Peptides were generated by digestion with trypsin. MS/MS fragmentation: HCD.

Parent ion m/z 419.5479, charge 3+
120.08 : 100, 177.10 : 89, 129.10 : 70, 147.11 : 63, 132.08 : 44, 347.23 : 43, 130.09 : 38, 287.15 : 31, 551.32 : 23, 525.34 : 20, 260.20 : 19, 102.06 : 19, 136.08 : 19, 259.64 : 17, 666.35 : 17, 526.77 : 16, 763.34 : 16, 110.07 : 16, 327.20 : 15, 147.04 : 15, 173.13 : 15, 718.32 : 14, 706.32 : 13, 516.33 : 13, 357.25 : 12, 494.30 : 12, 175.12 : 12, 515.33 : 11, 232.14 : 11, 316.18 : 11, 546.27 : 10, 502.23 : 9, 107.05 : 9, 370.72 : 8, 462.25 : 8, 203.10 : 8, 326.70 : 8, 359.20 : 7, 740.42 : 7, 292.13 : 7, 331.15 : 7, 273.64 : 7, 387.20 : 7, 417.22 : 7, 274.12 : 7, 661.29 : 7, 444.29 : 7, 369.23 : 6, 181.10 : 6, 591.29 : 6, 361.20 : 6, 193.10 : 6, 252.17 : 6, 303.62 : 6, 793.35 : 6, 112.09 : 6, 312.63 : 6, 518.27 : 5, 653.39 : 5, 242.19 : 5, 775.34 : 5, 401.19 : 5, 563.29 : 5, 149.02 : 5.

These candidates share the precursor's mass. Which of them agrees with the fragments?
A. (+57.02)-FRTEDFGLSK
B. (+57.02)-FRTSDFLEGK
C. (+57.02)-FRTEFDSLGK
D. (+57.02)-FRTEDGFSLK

Chosen: D ((+57.02)-FRTEDGFSLK). Ion matches (b and y): 10 for A, 5 for B, 7 for C and 13 for D.

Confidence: strong, 85%
Ions assigned:
102.06: Imm-E
112.09: Imm-R-NH3
120.08: Imm-F
129.10: y(1)-H2O
130.09: y(1)-NH3
147.11: y(1)
177.10: a(1)
181.10: b(2)(2+)
242.19: y(2)-H2O
260.20: y(2)
274.12: internal GFS-H2O
292.13: internal GFS
347.23: y(3)
361.20: b(2)
387.20: internal RTE
462.25: b(3)
494.30: y(4)
502.23: internal RTED
526.77: y(9)(2+)
551.32: y(5)
563.29: a(4)
591.29: b(4)
666.35: y(6)
706.32: b(5)
763.34: b(6)